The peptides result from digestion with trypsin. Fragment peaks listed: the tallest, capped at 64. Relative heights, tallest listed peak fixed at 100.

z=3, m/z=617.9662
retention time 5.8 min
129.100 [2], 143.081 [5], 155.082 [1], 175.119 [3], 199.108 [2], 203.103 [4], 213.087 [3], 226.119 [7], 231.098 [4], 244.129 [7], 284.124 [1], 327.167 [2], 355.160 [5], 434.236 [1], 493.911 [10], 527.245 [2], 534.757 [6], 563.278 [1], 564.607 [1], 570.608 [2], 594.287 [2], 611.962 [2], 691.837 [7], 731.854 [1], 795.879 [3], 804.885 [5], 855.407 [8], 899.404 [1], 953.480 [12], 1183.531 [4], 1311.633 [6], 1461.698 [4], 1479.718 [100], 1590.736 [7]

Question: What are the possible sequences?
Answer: AATEPAKDDAYRETSAR [99%]

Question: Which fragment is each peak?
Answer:
- b2, 143.081
- y1, 175.119
- int(TE-28), 203.103
- int(TE-18), 213.087
- b3-18, 226.119
- int(TE), 231.098
- b3, 244.129
- b4-18, 355.160
- y4, 434.236
- int(PAKDD), 527.245
- y9^2+, 534.757
- y5, 563.278
- y15^3+, 570.608
- y16^3+, 594.287
- precursor-18^3+, 611.962
- y12^2+, 691.837
- y13-17^2+, 731.854
- y14-18^2+, 795.879
- y14^2+, 804.885
- y15^2+, 855.407
- b9, 899.404
- y8, 953.480
- y10, 1183.531
- y11, 1311.633
- y13-18, 1461.698
- y13, 1479.718
- y14-18, 1590.736